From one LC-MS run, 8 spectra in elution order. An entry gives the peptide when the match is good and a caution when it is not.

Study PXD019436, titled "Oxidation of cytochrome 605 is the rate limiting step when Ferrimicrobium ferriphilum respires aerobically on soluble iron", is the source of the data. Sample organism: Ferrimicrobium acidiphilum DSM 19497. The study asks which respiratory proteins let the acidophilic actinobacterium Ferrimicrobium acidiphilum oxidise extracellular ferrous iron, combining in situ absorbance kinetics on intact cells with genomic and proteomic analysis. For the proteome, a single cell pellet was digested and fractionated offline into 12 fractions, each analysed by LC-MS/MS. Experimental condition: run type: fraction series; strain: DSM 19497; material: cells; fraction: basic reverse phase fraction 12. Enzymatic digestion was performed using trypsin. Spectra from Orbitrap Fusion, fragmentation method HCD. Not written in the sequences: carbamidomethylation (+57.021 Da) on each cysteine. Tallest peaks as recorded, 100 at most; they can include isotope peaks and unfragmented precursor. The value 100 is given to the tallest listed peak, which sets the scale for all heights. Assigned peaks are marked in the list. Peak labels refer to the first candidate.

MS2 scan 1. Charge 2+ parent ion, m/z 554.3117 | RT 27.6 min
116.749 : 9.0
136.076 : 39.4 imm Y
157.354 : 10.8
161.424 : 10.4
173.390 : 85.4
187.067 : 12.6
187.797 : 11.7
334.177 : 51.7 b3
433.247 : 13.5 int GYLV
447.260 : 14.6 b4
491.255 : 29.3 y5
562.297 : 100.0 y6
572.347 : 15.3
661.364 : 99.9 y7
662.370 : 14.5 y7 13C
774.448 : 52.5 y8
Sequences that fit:
1. LGYLVAASTGR, 0.90
Monoisotopic mass: 1106.6084 Da
Error: +0.4 ppm
Share of listed intensity explained: 73%
From protein: Acrylyl-CoA reductase AcuI (acuI, A0A0D8FSF4)
Residues: 174-184
Taxon: Ferrimicrobium acidiphilum

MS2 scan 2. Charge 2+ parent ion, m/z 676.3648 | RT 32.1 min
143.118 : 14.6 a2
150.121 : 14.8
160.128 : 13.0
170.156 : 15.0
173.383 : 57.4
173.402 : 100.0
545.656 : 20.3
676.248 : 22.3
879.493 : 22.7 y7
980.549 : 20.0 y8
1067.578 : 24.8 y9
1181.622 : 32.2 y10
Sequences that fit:
1. AVNSTTLEFTLR, 0.90
Monoisotopic mass: 1350.7143 Da
Error: +0.5 ppm
Share of listed intensity explained: 32%
From protein: Oligopeptide-binding protein AppA (appA2, A0A0D8FSY8)
Residues: 106-117
Taxon: Ferrimicrobium acidiphilum

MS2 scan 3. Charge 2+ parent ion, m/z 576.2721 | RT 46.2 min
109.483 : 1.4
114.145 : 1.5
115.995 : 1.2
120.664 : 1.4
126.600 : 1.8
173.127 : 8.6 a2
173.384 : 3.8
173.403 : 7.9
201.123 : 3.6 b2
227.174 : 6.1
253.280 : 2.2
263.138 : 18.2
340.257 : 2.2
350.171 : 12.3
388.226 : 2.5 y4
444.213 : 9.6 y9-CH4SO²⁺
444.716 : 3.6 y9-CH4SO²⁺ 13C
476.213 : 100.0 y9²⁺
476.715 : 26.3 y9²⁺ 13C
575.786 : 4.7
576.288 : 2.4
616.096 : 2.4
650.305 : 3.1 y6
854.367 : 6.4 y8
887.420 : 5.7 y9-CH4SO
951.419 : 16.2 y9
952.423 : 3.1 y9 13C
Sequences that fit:
1. SLPGM(ox)MMAAAR, 0.80
2. SLPGMM(ox)MAAAR, 0.05
3. anything else, 0.15
Localization is not certain.
From protein: Dihydroxy-acid dehydratase (ilvD, A0A0D8FWM1)
Residues: 130-140
Taxon: Ferrimicrobium acidiphilum

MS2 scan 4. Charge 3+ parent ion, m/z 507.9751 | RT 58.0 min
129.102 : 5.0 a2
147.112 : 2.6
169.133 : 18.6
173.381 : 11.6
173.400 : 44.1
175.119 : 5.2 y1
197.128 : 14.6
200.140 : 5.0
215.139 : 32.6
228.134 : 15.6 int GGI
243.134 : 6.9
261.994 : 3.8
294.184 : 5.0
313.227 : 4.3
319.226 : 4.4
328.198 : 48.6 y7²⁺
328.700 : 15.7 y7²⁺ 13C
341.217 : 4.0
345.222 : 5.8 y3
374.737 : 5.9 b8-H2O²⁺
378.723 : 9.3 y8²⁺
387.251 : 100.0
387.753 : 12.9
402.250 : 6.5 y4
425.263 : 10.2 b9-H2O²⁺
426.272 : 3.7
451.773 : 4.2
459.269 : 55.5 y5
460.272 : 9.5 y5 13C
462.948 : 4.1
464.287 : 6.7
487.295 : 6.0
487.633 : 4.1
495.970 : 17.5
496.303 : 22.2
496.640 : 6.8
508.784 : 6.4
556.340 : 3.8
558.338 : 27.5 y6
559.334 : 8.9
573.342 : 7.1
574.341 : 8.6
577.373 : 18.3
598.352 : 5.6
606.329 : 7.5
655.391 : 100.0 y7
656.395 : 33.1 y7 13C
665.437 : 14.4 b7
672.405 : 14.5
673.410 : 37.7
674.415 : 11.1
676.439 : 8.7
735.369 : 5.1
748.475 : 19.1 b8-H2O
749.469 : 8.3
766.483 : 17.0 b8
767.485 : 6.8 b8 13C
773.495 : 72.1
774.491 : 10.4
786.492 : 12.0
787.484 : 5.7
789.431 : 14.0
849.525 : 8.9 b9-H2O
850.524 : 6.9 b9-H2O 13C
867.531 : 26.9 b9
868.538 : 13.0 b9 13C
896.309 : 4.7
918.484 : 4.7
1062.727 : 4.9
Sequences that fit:
1. VGIKGPLTTPVGGGIR, 0.99
Monoisotopic mass: 1520.9039 Da
Error: -0.3 ppm
Share of listed intensity explained: 43%
From protein: Isocitrate dehydrogenase [NADP] (icd2, A0A0D8FUQ2)
Residues: 84-99
Taxon: Ferrimicrobium acidiphilum

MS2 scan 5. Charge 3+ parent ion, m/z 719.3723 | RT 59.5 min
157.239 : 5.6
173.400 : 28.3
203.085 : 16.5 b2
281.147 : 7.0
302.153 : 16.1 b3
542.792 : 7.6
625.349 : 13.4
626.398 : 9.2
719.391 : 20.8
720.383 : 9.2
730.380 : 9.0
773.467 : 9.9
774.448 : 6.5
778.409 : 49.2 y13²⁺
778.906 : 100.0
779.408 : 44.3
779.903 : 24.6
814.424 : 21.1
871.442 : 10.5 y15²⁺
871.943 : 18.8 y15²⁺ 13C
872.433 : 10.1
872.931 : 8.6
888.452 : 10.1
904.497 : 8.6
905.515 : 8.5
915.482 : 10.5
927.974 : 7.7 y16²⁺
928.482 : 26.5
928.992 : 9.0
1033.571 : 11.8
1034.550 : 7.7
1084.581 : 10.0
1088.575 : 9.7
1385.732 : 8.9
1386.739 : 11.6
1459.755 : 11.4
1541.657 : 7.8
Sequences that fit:
1. MAVLDAPPGMSVQQIKEWR, 0.60
2. anything else, 0.40

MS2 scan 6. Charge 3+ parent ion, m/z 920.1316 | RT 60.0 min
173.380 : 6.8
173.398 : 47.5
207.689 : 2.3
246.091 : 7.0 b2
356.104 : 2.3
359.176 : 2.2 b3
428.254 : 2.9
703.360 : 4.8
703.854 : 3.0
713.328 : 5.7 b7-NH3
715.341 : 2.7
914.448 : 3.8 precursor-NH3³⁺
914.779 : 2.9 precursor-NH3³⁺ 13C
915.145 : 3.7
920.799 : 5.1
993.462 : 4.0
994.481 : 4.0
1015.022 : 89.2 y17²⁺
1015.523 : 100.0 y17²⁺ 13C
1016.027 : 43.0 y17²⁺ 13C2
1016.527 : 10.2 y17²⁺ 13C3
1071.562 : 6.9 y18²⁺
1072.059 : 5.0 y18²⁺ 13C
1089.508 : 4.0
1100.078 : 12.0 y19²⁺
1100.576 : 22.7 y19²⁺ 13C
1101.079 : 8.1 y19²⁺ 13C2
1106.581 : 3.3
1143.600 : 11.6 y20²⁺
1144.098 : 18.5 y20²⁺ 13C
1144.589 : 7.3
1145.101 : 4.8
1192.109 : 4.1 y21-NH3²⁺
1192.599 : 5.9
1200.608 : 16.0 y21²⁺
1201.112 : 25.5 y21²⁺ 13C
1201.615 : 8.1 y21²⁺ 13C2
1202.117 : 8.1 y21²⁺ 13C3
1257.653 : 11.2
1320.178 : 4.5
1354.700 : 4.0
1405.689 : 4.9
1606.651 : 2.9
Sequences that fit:
1. MNLNSGIPLNELSSEIRPQDDLFR, 0.90
Monoisotopic mass: 2757.3756 Da
Error: -0.9 ppm
Share of listed intensity explained: 74%
From protein: Neutral endopeptidase (pepO, A0A0D8FS07)
Residues: 1-24
Taxon: Ferrimicrobium acidiphilum

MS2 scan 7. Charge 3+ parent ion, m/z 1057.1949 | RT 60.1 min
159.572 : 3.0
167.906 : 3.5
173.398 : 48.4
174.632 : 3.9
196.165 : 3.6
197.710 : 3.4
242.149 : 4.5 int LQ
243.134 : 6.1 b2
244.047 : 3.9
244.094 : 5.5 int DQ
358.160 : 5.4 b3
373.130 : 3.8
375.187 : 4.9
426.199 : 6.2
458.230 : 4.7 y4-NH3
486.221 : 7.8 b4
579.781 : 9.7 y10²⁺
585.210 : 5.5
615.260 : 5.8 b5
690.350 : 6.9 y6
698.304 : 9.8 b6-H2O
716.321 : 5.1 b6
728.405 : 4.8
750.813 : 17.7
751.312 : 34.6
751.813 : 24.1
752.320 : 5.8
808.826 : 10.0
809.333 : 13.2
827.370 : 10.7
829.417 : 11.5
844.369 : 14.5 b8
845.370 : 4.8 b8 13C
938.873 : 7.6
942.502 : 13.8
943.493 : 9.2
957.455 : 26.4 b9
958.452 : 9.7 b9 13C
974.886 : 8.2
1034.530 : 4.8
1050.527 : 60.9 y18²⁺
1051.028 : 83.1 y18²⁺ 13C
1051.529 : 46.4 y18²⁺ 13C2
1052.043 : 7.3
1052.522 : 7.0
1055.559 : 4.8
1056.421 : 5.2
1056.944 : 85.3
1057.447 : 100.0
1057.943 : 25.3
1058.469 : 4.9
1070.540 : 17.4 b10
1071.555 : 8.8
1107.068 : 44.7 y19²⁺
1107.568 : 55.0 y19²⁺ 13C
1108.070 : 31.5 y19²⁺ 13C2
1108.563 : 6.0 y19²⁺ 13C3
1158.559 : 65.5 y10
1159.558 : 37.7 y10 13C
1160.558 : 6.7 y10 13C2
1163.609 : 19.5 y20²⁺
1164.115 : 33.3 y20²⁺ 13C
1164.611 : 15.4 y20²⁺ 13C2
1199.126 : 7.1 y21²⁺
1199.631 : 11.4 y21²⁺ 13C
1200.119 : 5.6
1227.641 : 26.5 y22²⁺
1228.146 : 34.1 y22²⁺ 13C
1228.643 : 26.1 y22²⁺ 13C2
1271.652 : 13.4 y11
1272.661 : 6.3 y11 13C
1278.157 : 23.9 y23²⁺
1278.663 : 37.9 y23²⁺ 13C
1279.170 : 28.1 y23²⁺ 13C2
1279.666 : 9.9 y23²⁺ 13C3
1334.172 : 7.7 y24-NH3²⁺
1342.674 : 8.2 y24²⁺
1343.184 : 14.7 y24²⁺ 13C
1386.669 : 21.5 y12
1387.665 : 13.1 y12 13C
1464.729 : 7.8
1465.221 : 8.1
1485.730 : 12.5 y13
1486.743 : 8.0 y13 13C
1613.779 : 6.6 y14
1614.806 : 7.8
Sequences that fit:
1. IEDQETGAILPEFLQVDIPSFHSQQAEK, 0.99
Monoisotopic mass: 3168.5615 Da
Error: +0.4 ppm
Share of listed intensity explained: 64%
From protein: Peptidase M20 dimerisation domain-containing protein (FEAC_27960, A0A0D8FQP2)
Residues: 245-272
Taxon: Ferrimicrobium acidiphilum

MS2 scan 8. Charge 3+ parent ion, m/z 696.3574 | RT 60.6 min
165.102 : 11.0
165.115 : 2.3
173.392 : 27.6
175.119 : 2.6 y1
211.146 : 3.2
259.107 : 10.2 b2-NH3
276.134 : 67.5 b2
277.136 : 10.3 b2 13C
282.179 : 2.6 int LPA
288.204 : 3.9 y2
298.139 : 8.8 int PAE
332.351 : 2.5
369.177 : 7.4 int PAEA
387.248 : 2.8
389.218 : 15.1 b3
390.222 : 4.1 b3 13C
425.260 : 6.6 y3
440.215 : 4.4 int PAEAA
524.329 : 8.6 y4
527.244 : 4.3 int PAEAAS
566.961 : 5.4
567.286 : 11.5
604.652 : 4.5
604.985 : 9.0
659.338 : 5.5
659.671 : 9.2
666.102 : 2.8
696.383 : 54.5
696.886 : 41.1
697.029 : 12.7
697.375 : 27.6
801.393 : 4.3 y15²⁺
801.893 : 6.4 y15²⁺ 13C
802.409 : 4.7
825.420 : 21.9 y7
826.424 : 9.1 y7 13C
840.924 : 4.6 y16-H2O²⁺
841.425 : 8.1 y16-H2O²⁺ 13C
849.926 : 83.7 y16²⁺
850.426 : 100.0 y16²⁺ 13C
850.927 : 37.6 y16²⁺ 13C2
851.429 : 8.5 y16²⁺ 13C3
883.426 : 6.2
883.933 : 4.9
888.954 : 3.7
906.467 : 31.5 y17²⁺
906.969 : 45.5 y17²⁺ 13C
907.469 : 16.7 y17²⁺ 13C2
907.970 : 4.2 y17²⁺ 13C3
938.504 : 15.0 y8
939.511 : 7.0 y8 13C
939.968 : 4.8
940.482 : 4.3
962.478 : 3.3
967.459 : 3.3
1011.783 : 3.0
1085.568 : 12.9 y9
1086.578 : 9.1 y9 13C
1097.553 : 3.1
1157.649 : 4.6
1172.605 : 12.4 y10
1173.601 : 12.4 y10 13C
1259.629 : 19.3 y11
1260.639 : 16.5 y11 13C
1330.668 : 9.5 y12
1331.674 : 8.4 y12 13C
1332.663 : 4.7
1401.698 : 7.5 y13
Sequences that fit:
1. FQLPAEAASSFLEGDVHLR, 0.99
Monoisotopic mass: 2086.0484 Da
Error: +1.0 ppm
Share of listed intensity explained: 70%
From protein: DUF3501 family protein (FEAC_15370, A0A0D8FU05)
Residues: 151-169
Taxon: Ferrimicrobium acidiphilum